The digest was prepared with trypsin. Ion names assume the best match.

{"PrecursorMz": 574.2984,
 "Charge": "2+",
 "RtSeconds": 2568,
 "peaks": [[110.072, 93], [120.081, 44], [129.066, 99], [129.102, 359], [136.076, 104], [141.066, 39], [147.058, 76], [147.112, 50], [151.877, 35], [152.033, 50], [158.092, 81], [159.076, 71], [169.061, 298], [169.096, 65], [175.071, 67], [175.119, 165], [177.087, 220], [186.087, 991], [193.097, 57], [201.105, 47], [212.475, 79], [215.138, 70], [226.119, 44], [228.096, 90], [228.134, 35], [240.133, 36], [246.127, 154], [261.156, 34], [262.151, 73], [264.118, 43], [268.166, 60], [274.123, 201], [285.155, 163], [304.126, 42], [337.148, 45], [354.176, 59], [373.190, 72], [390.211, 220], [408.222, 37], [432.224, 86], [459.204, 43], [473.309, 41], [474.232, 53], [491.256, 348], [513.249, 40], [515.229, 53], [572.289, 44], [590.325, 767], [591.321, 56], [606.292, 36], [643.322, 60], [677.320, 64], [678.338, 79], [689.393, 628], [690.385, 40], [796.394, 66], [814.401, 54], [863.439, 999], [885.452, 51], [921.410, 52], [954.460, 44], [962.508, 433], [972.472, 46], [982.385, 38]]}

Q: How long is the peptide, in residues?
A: The peptide is 11 residues long.

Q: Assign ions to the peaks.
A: 129.066 (int. GA), 141.066 (int. TG-H2O), 158.092 (a2), 159.076 (int. TG), 169.061 (b2-NH3), 175.119 (y1), 186.087 (b2), 228.134 (int. QV), 246.127 (int. VC[Propionamide]-CO), 262.151 (y2), 274.123 (int. VC[Propionamide]), 285.155 (b3), 373.190 (int. VC[Propionamide]V), 390.211 (y4), 432.224 (y8^2), 459.204 (b4), 474.232 (y5-NH3), 491.256 (y5), 590.325 (y6), 689.393 (y7), 863.439 (y8), 962.508 (y9)

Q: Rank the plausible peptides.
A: GQVC[Propionamide]VVTGASR (0.90)